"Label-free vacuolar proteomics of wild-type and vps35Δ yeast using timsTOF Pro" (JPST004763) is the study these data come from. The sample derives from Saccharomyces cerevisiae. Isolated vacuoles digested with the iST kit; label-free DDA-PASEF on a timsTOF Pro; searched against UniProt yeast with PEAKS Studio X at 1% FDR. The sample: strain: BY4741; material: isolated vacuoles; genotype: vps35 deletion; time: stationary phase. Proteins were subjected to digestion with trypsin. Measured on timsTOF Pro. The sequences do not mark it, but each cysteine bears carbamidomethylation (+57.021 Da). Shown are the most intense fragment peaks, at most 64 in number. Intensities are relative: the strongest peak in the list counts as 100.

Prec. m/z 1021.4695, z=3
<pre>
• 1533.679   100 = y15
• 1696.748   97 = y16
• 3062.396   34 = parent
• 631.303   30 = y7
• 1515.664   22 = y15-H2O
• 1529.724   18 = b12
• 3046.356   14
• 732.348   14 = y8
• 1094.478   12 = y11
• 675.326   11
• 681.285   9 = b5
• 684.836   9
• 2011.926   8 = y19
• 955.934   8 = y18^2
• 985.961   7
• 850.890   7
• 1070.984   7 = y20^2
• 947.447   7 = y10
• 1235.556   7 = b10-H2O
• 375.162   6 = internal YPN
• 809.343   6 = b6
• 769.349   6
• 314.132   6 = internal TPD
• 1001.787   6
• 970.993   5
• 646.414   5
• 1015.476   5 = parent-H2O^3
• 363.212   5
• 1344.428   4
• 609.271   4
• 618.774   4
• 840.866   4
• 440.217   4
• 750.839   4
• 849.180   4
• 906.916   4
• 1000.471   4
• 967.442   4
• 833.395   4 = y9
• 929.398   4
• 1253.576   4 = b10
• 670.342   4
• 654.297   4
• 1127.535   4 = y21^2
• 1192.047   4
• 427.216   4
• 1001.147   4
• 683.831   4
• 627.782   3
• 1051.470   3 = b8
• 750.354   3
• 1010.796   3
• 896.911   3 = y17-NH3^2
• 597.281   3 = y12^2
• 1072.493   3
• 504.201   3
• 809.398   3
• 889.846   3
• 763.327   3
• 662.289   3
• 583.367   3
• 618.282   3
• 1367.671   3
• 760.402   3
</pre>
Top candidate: TWTEYQLETTIYPNEVM[+15.9949]NTTPDGSGAK - high, 99%
Modifications: oxidation on M17 | Explained intensity: 69% | Cleavages seen: 14 of 26 | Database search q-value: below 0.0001 | Protein: Vacuolar protein sorting/targeting protein VPS10 (PEP1, P32319) | Location: 541-567